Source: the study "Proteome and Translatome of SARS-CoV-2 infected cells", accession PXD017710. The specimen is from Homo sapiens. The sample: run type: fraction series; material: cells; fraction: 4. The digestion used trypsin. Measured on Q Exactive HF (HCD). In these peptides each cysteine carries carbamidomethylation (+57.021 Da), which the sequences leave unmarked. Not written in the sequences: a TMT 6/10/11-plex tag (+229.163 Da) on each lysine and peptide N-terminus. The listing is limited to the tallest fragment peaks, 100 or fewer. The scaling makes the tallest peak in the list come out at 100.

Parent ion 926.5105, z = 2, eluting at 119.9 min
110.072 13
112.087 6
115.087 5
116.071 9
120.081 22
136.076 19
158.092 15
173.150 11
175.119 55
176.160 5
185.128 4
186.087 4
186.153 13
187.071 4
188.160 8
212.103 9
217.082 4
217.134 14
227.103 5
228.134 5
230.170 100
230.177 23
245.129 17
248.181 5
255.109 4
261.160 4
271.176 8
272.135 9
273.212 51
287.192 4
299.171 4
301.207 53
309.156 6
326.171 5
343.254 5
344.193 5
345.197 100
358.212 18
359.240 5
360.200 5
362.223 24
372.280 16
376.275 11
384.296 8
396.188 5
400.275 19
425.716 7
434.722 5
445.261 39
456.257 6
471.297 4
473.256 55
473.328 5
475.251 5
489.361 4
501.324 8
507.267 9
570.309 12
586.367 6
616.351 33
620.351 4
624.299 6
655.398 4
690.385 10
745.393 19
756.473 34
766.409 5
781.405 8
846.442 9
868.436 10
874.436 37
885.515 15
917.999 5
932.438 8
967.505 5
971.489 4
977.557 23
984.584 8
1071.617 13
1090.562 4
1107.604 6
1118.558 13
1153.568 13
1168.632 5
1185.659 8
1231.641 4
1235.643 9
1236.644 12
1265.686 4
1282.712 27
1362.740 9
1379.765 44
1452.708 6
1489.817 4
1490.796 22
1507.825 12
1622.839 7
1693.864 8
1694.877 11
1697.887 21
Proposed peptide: DQPPNSVEGLLNALR, 99%
Modifications: only the fixed ones
Calculated mass: 1851.0053 Da
Precursor mass error: +0.6 ppm
Cleavages seen: 12 of 14
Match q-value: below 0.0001
Fragment assignments: 112.087 (imm R-NH3), 158.092 (y1-NH3), 175.119 (y1), 230.170 (intact tag), 271.176 (y2-NH3), 299.171 (int LNA), 309.156 (int PPN), 345.197 (b1), 359.240 (y3), 396.188 (int PPNS), 445.261 (a2), 456.257 (y4-NH3), 473.256 (b2), 570.309 (b3), 586.367 (y5), 624.299 (int PPNSVE), 690.385 (y13 2+), 756.473 (y7), 781.405 (b5), 868.436 (b6), 885.515 (y8), 917.999 (p-NH3 2+), 967.505 (b7), 984.584 (y9), 1071.617 (y10), 1153.568 (b9), 1168.632 (y11-NH3), 1185.659 (y11), 1265.686 (y12-NH3), 1282.712 (y12), 1362.740 (y13-NH3), 1379.765 (y13), 1489.817 (y14-H2O), 1490.796 (y14-NH3), 1507.825 (y14)